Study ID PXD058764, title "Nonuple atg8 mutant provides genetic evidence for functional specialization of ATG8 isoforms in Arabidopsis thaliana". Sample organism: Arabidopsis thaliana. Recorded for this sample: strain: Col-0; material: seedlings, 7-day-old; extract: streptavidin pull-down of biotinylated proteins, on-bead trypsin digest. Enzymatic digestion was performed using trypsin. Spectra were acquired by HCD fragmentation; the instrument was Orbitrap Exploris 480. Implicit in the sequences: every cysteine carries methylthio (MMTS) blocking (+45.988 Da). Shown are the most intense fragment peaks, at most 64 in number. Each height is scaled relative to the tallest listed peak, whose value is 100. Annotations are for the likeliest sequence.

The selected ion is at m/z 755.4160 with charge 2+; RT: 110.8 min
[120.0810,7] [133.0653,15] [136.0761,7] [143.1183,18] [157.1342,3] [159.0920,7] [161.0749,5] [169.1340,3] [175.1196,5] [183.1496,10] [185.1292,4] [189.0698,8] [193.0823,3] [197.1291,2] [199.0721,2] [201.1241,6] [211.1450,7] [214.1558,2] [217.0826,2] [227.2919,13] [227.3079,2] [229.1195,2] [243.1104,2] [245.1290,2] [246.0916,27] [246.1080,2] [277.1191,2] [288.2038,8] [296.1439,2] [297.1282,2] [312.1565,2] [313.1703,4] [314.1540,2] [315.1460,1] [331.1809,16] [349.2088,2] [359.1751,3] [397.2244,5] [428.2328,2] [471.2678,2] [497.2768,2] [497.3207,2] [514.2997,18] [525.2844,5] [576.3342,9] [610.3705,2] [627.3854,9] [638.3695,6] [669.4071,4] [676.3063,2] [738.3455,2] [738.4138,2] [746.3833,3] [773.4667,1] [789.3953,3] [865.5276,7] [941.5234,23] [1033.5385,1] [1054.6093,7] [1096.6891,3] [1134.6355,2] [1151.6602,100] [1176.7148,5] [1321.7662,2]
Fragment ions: 159.09 = W immonium, 161.07 = a2, 175.12 = y1, 183.15 = int(IP-CO), 189.07 = b2, 211.15 = int(IP), 246.09 = b3, 288.20 = y2, 315.15 = int(WQ), 331.18 = a4, 359.18 = b4, 397.22 = int(PLW), 428.23 = int(LWQ), 471.27 = y7++, 497.28 = y4-NH3, 514.30 = y4, 525.28 = int(PLWQ), 576.33 = y9++, 627.39 = y5, 638.37 = int(PLWQI), 738.41 = y6-NH3, 941.52 = y7, 1054.61 = y8, 1134.64 = y9-NH3, 1151.66 = y9, 1321.77 = y11
Candidates:
1. GMGIPLWQIPEIR 0.50
2. GMGIPLWQIPELR 0.50
The sequence fits with Ile and with Leu.